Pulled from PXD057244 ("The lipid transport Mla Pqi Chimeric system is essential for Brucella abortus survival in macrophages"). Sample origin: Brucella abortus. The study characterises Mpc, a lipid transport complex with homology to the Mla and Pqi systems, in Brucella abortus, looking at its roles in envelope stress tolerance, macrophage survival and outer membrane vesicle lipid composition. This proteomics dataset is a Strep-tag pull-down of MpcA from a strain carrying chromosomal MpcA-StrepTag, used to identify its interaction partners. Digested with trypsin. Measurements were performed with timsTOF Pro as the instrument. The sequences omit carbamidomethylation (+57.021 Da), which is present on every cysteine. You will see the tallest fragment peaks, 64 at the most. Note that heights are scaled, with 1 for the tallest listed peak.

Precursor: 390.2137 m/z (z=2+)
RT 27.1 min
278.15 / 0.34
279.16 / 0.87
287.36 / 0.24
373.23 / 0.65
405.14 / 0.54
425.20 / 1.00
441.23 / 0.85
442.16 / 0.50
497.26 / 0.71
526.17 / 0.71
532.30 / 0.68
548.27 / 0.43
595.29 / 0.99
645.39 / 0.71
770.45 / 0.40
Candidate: AIGLM(ox)MK
Match confidence: 90%
Close rivals: AIGLMM(ox)K, probability 10%
Too few site-determining ions to place the modification firmly.
Theoretical neutral mass: 778.4081 Da
Intensity explained: 24%
Cleavages seen: 3 of 6
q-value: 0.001
Species: Brucella abortus
Peaks accounted for (top candidate):
ion	m/z
y3	425.20
y5	595.29
y2	278.15